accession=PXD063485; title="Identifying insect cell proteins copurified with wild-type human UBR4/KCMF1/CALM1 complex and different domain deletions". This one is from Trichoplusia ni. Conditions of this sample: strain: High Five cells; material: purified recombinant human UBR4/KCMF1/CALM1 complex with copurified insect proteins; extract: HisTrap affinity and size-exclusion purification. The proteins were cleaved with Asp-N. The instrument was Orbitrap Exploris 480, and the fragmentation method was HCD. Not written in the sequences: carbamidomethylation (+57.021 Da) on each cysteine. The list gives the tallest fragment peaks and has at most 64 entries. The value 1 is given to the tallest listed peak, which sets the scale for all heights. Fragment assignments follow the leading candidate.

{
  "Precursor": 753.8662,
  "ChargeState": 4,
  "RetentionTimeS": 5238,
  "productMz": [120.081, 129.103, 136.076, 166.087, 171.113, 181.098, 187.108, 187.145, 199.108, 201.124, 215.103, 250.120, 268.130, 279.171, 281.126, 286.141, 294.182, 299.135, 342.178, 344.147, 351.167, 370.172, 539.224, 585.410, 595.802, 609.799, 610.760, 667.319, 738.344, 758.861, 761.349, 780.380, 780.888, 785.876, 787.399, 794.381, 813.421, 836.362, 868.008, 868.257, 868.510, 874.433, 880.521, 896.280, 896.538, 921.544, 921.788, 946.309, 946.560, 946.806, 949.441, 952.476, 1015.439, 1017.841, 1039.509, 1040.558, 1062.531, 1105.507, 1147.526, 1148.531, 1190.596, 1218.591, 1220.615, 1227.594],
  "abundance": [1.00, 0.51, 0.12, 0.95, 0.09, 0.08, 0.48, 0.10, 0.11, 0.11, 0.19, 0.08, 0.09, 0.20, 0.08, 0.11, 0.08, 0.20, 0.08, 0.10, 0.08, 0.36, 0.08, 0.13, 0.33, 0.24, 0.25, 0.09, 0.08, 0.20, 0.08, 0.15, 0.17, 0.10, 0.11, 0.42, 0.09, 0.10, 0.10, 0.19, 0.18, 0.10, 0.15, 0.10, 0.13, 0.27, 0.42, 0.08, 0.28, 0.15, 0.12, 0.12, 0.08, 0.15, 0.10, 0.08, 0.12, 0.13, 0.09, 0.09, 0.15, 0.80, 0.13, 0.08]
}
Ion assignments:
| m/z | ion |
|---|---|
| 166.087 | y(1) +F |
| 279.171 | y(2) +L |
| 952.476 | y(9) |
| 1039.509 | y(10) +S |
| 1227.594 | y(12) +ST |
| 539.224 | b(6) |
| 667.319 | b(7) +K |
| 1105.507 | b(11) |
| 1218.591 | b(12) +I |
| 609.799 | b(12)++ |
| 758.861 | b(15)++ +PSN |
| 794.381 | b(16)++ +A |
| 785.876 | b(16)-NH3++ |
| 1190.596 | a(12) |
| 268.130 | int PTS-H2O |
| 281.126 | int PSN-H2O |
| 286.141 | int PTS |
| 299.135 | int PSN |
| 370.172 | int PSNA |
| 120.081 | imm. F |
Plausible peptides:
1. DGTGAHKFSFGIPSNAPTSTSGDQKSSALF (very likely, 90%)
Chemical formula: C131H198N36O46 | Monoisotopic mass: 3011.4261 Da | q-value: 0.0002 | From protein: E3 SUMO-protein ligase RanBP2-like (LOC113492734, A0A7E5VD10) | Location: 1858-1887 | Stretches of unproven order: D1-H6, F8-G11, P13-N15, P17-T18, S19-T20, G22-A28